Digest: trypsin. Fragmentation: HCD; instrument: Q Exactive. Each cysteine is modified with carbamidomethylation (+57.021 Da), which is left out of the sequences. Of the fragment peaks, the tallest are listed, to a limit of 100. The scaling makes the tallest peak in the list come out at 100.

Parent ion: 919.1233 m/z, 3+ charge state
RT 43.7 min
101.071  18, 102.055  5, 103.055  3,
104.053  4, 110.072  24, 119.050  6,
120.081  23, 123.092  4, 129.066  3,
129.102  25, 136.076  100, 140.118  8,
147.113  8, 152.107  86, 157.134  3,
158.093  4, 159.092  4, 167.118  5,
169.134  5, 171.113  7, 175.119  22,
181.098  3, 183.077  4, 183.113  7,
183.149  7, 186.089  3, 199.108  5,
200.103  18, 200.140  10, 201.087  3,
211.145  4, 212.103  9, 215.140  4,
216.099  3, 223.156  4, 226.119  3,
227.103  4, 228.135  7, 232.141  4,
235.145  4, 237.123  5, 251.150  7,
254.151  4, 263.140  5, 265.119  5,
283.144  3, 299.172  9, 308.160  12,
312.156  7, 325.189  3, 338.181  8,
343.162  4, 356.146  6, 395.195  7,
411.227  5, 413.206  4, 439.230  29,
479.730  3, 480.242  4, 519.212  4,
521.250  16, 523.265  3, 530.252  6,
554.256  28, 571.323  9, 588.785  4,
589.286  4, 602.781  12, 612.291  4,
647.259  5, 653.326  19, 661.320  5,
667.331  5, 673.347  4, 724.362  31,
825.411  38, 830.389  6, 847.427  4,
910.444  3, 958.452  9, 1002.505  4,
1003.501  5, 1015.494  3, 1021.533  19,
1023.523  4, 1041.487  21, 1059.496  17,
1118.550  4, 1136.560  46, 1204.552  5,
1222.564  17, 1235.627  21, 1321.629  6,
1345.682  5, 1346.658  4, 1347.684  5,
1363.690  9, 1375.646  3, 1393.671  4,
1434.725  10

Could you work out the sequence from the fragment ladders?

In neutral form, the 3+ precursor at m/z 919.1233 has a mass of 2754.348 Da.

The y ladder begins at 19.018 (water plus a proton) and is read from the C-terminus:
y1 175.119: +156.101 = R
y2 338.181: +163.062 = Y
y3 439.230: +101.049 = T
y4 554.256: +115.026 = D
y5 653.326: +99.070 = V
y6 724.362: +71.036 = A
y7 825.411: +101.049 = T
y? 1021.533: +196.122 = a gap (could be P + V, in either order)
y? 1136.560: +115.027 = D
y? 1235.627: +99.067 = V
y? 1363.690: +128.063 = Q
y? 1434.725: +71.035 = A
MH+ - last y ion: 1320.63 = a gap of unknown composition

b series, reading in from the N-terminus, initial value a proton (1.007):
b2 211.145: +210.138 = a gap (could be L/I + P, in either order)
b? 667.331: +456.186 = a gap of unknown composition
b? 830.389: +163.058 = Y
b? 958.452: +128.063 = Q
b? 1059.496: +101.044 = T
b? 1222.564: +163.068 = Y
b? 1321.629: +99.065 = V

Putting the steps together: {210.138}{456.186}YQTYVAQVD{196.122}TAVDTYR. This is not a full sequence.

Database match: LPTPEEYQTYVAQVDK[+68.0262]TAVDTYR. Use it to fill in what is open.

LP accounts for the 210.138 gap (calc. 210.137).
TPEE accounts for the 456.186 gap (calc. 456.186).
K[+68.0262] accounts for the 196.122 gap (calc. 196.121).
Its calculated mass is 2754.339 Da, and the precursor gives 2754.348.

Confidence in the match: 99%
Ion assignments: 175.119 [y1], 338.181 [y2], 439.230 [y3], 554.256 [y4], 653.326 [y5], 724.362 [y6], 825.411 [y7], 413.206 [y7²⁺], 1021.533 [y8], 1136.560 [y9], 1235.627 [y10], 1363.690 [y11], 1434.725 [y12], 211.145 [b2], 667.331 [b6], 830.389 [b7], 958.452 [b8], 1059.496 [b9], 1222.564 [b10], 1321.629 [b11], 158.093 [y1-NH3], 1118.550 [y9-H2O], 1345.682 [y11-H2O], 1346.658 [y11-NH3], 673.347 [y11-H2O²⁺], 1041.487 [b9-H2O], 1204.552 [b10-H2O], 1375.646 [b12-NH3], 183.149 [a2], 171.113 [int VA], 181.098 [int PT-H2O], 199.108 [int PT], 200.103 [int AQ], 200.140 [int QV-CO], 227.103 [int PE], 228.135 [int QV], 235.145 [int YV-CO], 237.123 [int TY-CO], 263.140 [int YV], 265.119 [int TY], 299.172 [int VAQ], 312.156 [int DK[+68.0262]], 343.162 [int QVD], 356.146 [int PEE], 411.227 [int VDK[+68.0262]], 519.212 [int PEEY], 101.071 [immonium Q], 102.055 [immonium E], 136.076 [immonium Y]